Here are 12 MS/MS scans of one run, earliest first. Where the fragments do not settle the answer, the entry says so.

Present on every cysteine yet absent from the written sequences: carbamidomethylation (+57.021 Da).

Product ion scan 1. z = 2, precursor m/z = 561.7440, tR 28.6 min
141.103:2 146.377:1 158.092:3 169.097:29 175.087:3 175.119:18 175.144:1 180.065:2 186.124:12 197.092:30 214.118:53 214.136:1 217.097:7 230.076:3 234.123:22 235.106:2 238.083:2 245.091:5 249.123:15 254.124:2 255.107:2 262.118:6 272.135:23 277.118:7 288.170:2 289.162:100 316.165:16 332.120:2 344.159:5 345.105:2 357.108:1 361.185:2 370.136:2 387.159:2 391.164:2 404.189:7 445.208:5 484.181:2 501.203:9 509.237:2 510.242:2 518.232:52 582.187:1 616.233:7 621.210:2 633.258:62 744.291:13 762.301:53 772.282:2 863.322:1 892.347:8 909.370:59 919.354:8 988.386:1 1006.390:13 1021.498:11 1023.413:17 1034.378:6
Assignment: VNFEDNDNR - 0.99
Mods: none | Explained intensity: 83% | Backbone bonds with an ion: 8 of 8 | Residues whose order the peaks leave open: none
Ions assigned:
| m/z | ion |
|---|---|
| 289.16 | y(2) |
| 633.26 | y(5) |
| 909.37 | y(7) |
| 214.12 | b(2) |
| 762.30 | y(6) |
| 518.23 | y(4) |
| 197.09 | b(2)-NH3 |
| 272.14 | y(2)-NH3 |
| 234.12 | NF-CO internal |
| 175.12 | y(1) |
| 1023.41 | y(8) |
| 249.12 | FE-CO internal |
| 744.29 | y(6)-H2O |
| 1006.39 | y(8)-NH3 |
| 186.12 | a(2) |
| 501.20 | y(4)-NH3 |
| 892.35 | y(7)-NH3 |
| 404.19 | y(3) |
| 616.23 | y(5)-NH3 |
| 277.12 | FE internal |
| 262.12 | NF internal |
| 344.16 | b(3)-NH3 |
| 230.08 | DN internal |
| 158.09 | y(1)-NH3 |
| 387.16 | y(3)-NH3 |
| 345.11 | DND internal |
| 391.16 | NFE internal |
| 361.19 | b(3) |

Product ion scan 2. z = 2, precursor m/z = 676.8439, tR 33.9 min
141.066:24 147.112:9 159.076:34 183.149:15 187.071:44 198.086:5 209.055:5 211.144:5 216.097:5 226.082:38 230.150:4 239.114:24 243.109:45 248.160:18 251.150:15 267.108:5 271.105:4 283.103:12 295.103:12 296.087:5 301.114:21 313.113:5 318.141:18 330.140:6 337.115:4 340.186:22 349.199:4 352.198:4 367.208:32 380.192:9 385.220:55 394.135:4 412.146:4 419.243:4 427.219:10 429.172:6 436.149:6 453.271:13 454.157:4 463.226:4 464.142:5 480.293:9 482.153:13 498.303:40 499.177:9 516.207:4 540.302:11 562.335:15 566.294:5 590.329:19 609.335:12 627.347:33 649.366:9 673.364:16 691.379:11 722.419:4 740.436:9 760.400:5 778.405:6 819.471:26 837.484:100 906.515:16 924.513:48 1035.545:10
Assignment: not identified

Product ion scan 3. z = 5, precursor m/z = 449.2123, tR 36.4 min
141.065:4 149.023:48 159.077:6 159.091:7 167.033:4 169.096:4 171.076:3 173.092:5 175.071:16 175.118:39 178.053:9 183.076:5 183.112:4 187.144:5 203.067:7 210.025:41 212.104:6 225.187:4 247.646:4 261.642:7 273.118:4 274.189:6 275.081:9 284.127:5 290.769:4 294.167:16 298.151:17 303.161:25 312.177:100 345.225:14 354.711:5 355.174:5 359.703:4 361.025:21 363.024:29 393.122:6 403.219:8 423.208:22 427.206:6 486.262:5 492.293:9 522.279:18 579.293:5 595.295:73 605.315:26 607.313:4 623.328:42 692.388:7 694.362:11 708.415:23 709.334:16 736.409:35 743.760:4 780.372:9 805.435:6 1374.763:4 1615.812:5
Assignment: RHEVTICNYEASANPADHR via the M+2 peak - 0.99
Mods: only the fixed ones | Explained intensity: 62% | Backbone bonds with an ion: 11 of 18 | Residues whose order the peaks leave open: R1-H2, C7-S12, P15-A16
Ions assigned:
| m/z | ion |
|---|---|
| 312.18 | y(2) |
| 595.30 | y(5) |
| 623.33 | b(5) |
| 175.12 | y(1) |
| 736.41 | b(6) |
| 605.32 | b(5)-H2O |
| 303.16 | b(5)-H2O++ |
| 708.42 | a(6) |
| 423.21 | b(3) |
| 522.28 | b(4) |
| 298.15 | y(5)++ |
| 294.17 | b(2) |
| 709.33 | y(6) |
| 780.37 | y(7) |
| 275.08 | CN internal |
| 261.64 | b(4)++ |
| 212.10 | b(3)++ |
| 159.08 | AS internal |
| 427.21 | y(3) |
| 355.17 | y(6)++ |
| 141.07 | AS-H2O internal |
| 273.12 | SAN internal |
| 359.70 | b(6)-H2O++ |
| 169.10 | PA internal |

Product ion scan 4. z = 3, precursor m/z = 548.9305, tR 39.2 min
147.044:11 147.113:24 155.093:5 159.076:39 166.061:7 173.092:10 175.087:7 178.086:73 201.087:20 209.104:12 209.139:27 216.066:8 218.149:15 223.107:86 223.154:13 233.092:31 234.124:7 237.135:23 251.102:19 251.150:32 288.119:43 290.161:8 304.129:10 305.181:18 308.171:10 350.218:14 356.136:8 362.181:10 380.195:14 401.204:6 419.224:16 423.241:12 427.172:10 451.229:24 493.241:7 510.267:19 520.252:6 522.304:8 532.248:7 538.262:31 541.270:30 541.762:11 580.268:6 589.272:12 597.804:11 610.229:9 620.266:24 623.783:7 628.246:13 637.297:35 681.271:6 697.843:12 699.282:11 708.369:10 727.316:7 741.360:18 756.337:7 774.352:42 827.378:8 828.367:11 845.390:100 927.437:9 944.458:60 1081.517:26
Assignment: YSAELHVAHW(+31.99)NSAK - 0.90
Mods: dioxidation on W10 | Explained intensity: 73% | Backbone bonds with an ion: 12 of 13 | Residues whose order the peaks leave open: A3-E4
Ions assigned:
| m/z | ion |
|---|---|
| 845.39 | y(7) |
| 223.11 | a(2) |
| 944.46 | y(8) |
| 288.12 | SAE internal |
| 774.35 | y(6) |
| 159.08 | SA internal |
| 637.30 | y(5) |
| 251.15 | LH internal |
| 233.09 | b(2)-H2O |
| 209.14 | HV-CO internal |
| 1081.52 | y(9) |
| 451.23 | AELH internal |
| 147.11 | y(1) |
| 620.27 | y(5)-NH3 |
| 237.14 | HV internal |
| 201.09 | AE internal |
| 251.10 | b(2) |
| 741.36 | y(13)++ |
| 305.18 | y(3) |
| 419.22 | y(4) |
| 218.15 | y(2) |
| 380.20 | ELH internal |
| 350.22 | LHV internal |
| 223.15 | LH-CO internal |
| 697.84 | y(12)++ |
| 209.10 | AH internal |
| 597.80 | y(10)++ |
| 828.37 | y(7)-NH3 |
| 427.17 | AHW(+31.99) internal |
| 362.18 | ELH-H2O internal |
| 308.17 | HVA internal |
| 304.13 | b(3)-H2O |
| 173.09 | AE-CO internal |
| 927.44 | y(8)-NH3 |
| 356.14 | HW(+31.99) internal |
| 827.38 | y(7)-H2O |
| 756.34 | y(6)-H2O |
| 401.20 | SAEL internal |

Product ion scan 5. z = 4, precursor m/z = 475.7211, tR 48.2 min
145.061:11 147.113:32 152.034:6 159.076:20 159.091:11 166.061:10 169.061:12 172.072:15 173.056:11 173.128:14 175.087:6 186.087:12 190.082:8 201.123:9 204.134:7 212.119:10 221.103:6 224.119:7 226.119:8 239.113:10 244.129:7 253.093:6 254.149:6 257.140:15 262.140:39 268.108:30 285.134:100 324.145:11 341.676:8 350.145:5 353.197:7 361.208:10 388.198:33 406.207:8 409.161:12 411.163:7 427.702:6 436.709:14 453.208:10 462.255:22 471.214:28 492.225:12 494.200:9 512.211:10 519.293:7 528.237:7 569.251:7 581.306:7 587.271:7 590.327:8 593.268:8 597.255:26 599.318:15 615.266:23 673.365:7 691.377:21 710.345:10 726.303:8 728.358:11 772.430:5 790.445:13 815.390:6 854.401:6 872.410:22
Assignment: FHWGSLDGQGSEHTVDK - 0.99
Mods: none | Explained intensity: 62% | Backbone bonds with an ion: 12 of 16 | Residues whose order the peaks leave open: F1-H2, D7-Q9, S11-E12
Ions assigned:
| m/z | ion |
|---|---|
| 285.13 | b(2) |
| 262.14 | y(2) |
| 147.11 | y(1) |
| 471.21 | b(3) |
| 597.26 | b(5)-H2O |
| 615.27 | b(5) |
| 872.41 | y(8) |
| 462.26 | y(4) |
| 599.32 | y(5) |
| 257.14 | a(2) |
| 436.71 | y(8)++ |
| 173.13 | SL-CO internal |
| 492.23 | y(9)-NH3++ |
| 186.09 | GQ internal |
| 159.09 | W immonium |
| 728.36 | b(6) |
| 324.15 | HW internal |
| 173.06 | DG internal |
| 145.06 | GS internal |
| 453.21 | HTVD internal |
| 361.21 | y(3) |
| 239.11 | HT internal |
| 710.35 | b(6)-H2O |
| 201.12 | SL internal |
| 581.31 | y(5)-H2O |
| 528.24 | b(4) |
| 411.16 | GSEH internal |
| 244.13 | y(2)-H2O |
| 587.27 | a(5) |
| 427.70 | y(8)-H2O++ |
| 854.40 | y(8)-H2O |
| 221.10 | HT-H2O internal |
| 815.39 | y(7) |

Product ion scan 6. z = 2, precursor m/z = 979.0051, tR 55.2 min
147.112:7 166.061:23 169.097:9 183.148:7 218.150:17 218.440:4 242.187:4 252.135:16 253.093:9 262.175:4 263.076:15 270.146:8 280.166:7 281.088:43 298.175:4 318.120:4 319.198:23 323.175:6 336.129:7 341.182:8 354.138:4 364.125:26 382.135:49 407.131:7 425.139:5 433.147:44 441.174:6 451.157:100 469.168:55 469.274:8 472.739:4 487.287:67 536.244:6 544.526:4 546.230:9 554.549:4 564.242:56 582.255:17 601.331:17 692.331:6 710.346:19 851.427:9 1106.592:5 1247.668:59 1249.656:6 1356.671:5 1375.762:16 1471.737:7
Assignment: (+27.99)-HDTSLKPISVSYNPATAK - 0.90
Mods: formylation on the N-terminus | Explained intensity: 85% | Backbone bonds with an ion: 12 of 17 | Residues whose order the peaks leave open: P7-V10, S11-Y12, P14-A15
Ions assigned:
| m/z | ion |
|---|---|
| 451.16 | b(4)-H2O |
| 487.29 | y(5) |
| 1247.67 | y(12) |
| 564.24 | b(5)-H2O |
| 469.17 | b(4) |
| 382.14 | b(3) |
| 281.09 | b(2) |
| 364.13 | b(3)-H2O |
| 319.20 | y(3) |
| 166.06 | b(1) |
| 710.35 | b(6) |
| 582.26 | b(5) |
| 601.33 | y(6) |
| 218.15 | y(2) |
| 252.14 | PAT-H2O internal |
| 1375.76 | y(13) |
| 263.08 | b(2)-H2O |
| 851.43 | y(8) |
| 253.09 | a(2) |
| 169.10 | PA internal |
| 469.27 | y(5)-H2O |
| 270.15 | PAT internal |
| 341.18 | PATA internal |
| 147.11 | y(1) |
| 280.17 | PIS-H2O internal |
| 441.17 | a(4) |
| 692.33 | b(6)-H2O |
| 1356.67 | b(12) |
| 1106.59 | b(10) |
| 354.14 | a(3) |
| 298.18 | PIS internal |
| 242.19 | LK internal |

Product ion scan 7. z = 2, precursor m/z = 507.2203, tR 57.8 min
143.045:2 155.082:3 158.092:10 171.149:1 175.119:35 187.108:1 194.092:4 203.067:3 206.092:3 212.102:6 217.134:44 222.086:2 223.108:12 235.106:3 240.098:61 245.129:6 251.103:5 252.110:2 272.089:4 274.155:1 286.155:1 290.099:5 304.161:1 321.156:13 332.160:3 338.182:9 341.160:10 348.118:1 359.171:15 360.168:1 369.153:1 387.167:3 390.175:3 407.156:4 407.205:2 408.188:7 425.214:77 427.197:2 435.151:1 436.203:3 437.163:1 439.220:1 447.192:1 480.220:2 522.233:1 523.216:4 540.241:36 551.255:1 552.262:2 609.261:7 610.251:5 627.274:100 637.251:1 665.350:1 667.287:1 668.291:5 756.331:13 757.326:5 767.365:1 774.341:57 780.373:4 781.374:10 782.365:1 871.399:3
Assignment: (+27.99)-GGPFSDSYR - 0.90
Mods: formylation on the N-terminus | Explained intensity: 88% | Backbone bonds with an ion: 7 of 8 | Residues whose order the peaks leave open: G1-G2
Ions assigned:
| m/z | ion |
|---|---|
| 627.27 | y(5) |
| 425.21 | y(3) |
| 240.10 | b(3) |
| 774.34 | y(6) |
| 217.13 | PF-CO internal |
| 540.24 | y(4) |
| 175.12 | y(1) |
| 359.17 | a(4) |
| 756.33 | y(6)-H2O |
| 321.16 | y(2)-NH3 |
| 223.11 | SY-CO internal |
| 158.09 | y(1)-NH3 |
| 338.18 | y(2) |
| 408.19 | y(3)-NH3 |
| 609.26 | y(5)-H2O |
| 245.13 | PF internal |
| 212.10 | a(3) |
| 610.25 | y(5)-NH3 |
| 251.10 | SY internal |
| 290.10 | SDS internal |
| 523.22 | y(4)-NH3 |
| 272.09 | SDS-H2O internal |
| 155.08 | GP internal |
| 387.17 | b(4) |
| 203.07 | SD internal |
| 871.40 | y(7) |
| 332.16 | PFS internal |
| 436.20 | y(7)++ |
| 235.11 | FS internal |
| 222.09 | b(3)-H2O |
| 427.20 | y(7)-H2O++ |
| 143.05 | b(2) |
| 407.21 | y(3)-H2O |
| 369.15 | b(4)-H2O |
| 522.23 | y(4)-H2O |

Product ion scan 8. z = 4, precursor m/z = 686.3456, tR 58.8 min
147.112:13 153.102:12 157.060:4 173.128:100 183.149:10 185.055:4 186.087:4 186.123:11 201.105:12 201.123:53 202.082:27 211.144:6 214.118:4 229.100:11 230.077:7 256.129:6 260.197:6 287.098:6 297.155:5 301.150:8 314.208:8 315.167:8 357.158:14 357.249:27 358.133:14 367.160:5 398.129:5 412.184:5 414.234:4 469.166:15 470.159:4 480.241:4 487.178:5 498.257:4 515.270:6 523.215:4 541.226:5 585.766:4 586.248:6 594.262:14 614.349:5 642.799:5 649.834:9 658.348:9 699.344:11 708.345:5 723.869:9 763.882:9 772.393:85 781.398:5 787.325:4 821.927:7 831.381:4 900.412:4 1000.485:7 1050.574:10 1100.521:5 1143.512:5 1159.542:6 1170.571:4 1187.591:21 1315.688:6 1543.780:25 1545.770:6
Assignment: SLLSNVEGDNAVPMQHN(-17.03)NRPTQPLK - 0.30; else SLLSNVEGDNAVPMQHNN(-17.03)RPTQPLK - 0.30; else SLLSNVEGDNAVPMQHNNRPTQ(-17.03)PLK - 0.10
Localization is not certain.
Ions assigned, taking the likeliest candidate:
| m/z | ion |
|---|---|
| 173.13 | a(2) |
| 772.39 | y(13)++ |
| 201.12 | b(2) |
| 202.08 | SN internal |
| 357.25 | y(3) |
| 1543.78 | y(13) |
| 357.16 | PMQ internal |
| 358.13 | GDNA internal |
| 147.11 | y(1) |
| 201.11 | PM-CO internal |
| 186.12 | NV-CO internal |
| 229.10 | PM internal |
| 1050.57 | y(9) |
| 183.15 | PL-CO internal |
| 723.87 | y(12)++ |
| 763.88 | y(13)-NH3++ |
| 658.35 | y(11)++ |
| 649.83 | y(11)-NH3++ |
| 314.21 | b(3) |
| 315.17 | LSN internal |
| 301.15 | SNV internal |
| 821.93 | y(14)++ |
| 230.08 | DN internal |
| 1000.49 | y(18)++ |
| 211.14 | PL internal |
| 1315.69 | y(11) |
| 287.10 | GDN internal |
| 260.20 | y(2) |
| 1100.52 | b(11) |
| 614.35 | b(6) |
| 297.16 | LSN-H2O internal |
| 414.23 | LSNV internal |
| 214.12 | NV internal |
| 498.26 | b(5)-NH3 |
| 186.09 | NA internal |

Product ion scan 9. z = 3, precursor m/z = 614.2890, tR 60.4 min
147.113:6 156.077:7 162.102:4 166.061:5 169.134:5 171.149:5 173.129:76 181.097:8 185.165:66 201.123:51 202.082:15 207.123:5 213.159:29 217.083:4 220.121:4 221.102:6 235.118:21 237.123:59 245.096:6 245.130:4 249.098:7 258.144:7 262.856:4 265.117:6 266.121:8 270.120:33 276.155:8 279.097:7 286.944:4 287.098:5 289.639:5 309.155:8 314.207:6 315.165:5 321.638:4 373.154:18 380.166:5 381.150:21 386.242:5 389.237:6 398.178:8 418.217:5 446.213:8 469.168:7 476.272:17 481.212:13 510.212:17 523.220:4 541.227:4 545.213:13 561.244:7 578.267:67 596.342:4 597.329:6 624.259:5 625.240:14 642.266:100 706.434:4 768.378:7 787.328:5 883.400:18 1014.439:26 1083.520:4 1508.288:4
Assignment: SLLSNVEGDNAVPM(+15.99)QHN - 0.90
Mods: oxidation on M14 | Explained intensity: 51% | Backbone bonds with an ion: 6 of 16 | Residues whose order the peaks leave open: S1-L2, S4-V12, H16-N17
Ions assigned:
| m/z | ion |
|---|---|
| 642.27 | y(5) |
| 173.13 | a(2) |
| 578.27 | y(5)-CH4SO |
| 201.12 | b(2) |
| 270.12 | y(2) |
| 381.15 | y(3)-NH3 |
| 373.15 | PM(+15.99)Q internal |
| 510.21 | PM(+15.99)QH internal |
| 625.24 | y(5)-NH3 |
| 545.21 | y(4) |
| 481.21 | y(4)-CH4SO |
| 398.18 | y(3) |
| 597.33 | b(6)-NH3 |
| 314.21 | b(3) |
| 380.17 | y(3)-H2O |
| 287.10 | GDN internal |
| 289.64 | y(5)-CH4SO++ |
| 315.17 | LSN internal |
| 596.34 | b(6)-H2O |
| 321.64 | y(5)++ |
| 541.23 | y(10)-NH3++ |

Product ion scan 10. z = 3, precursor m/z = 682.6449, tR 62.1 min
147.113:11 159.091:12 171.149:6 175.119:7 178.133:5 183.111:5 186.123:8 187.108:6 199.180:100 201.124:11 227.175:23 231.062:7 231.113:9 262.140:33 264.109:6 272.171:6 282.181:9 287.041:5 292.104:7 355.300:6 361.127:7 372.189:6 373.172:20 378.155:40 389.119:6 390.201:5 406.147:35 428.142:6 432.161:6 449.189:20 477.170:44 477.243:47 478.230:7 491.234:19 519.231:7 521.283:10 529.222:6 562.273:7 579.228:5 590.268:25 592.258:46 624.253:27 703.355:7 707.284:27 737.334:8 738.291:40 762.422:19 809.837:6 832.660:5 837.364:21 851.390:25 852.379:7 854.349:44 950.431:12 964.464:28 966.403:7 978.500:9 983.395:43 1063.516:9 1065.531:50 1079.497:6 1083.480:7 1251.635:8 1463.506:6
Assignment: ILN(-17.03)NGHAFNVEFDDSQDK - 0.35; else ILNN(-17.03)GHAFNVEFDDSQDK - 0.35
Localization is not certain.
Ions assigned, taking the likeliest candidate:
| m/z | ion |
|---|---|
| 199.18 | a(2) |
| 477.24 | b(5)-H2O |
| 592.26 | y(5) |
| 854.35 | y(7) |
| 983.40 | y(8) |
| 406.15 | N(-17.03)NGH internal |
| 262.14 | y(2) |
| 964.46 | b(9) |
| 707.28 | y(6) |
| 227.18 | b(2) |
| 373.17 | y(3)-NH3 |
| 147.11 | y(1) |
| 703.36 | b(7) |
| 478.23 | b(5)-NH3 |
| 231.06 | DD internal |
| 372.19 | y(3)-H2O |
| 390.20 | y(3) |

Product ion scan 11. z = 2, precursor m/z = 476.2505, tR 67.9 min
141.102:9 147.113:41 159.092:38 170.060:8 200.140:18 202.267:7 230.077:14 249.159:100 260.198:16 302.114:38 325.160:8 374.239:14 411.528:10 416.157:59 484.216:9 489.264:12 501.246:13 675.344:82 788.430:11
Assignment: YLWN(+0.98)NIK - 0.95; else YLWNN(+0.98)IK - 0.05
Localization is not certain.
Mods: deamidation on N4 | Explained intensity: 84% | Backbone bonds with an ion: 6 of 6 | Residues whose order the peaks leave open: none
Ions assigned, taking the likeliest candidate:
| m/z | ion |
|---|---|
| 249.16 | a(2) |
| 675.34 | y(5) |
| 416.16 | WN(+0.98)N internal |
| 147.11 | y(1) |
| 159.09 | W immonium |
| 302.11 | WN(+0.98) internal |
| 260.20 | y(2) |
| 230.08 | N(+0.98)N internal |
| 374.24 | y(3) |
| 489.26 | y(4) |
| 788.43 | y(6) |

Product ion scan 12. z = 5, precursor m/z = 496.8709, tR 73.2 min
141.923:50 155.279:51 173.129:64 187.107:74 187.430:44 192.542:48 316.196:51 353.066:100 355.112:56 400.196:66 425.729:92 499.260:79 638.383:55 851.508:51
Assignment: GRGELVTHFLTTDVDSLSYLKK via the M+1 peak - 0.60
Ions assigned:
| m/z | ion |
|---|---|
| 425.73 | b(8)++ |
| 499.26 | b(9)++ |
| 400.20 | b(4) |
| 638.38 | y(5) |

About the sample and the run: Species of origin: Homo sapiens. The study builds a proteome atlas of 18 human organs and 8 abundant blood cell types to infer which organs and cells contribute proteins to blood plasma, and applies organ-enriched protein panels to plasma from patient cohorts such as sepsis, pancreatitis and myocardial injury. These runs are gel-slice fractions of an erythrocyte lysate from a healthy donor. Protein cleavage by trypsin. Spectra were acquired by HCD fragmentation; the instrument was Q Exactive.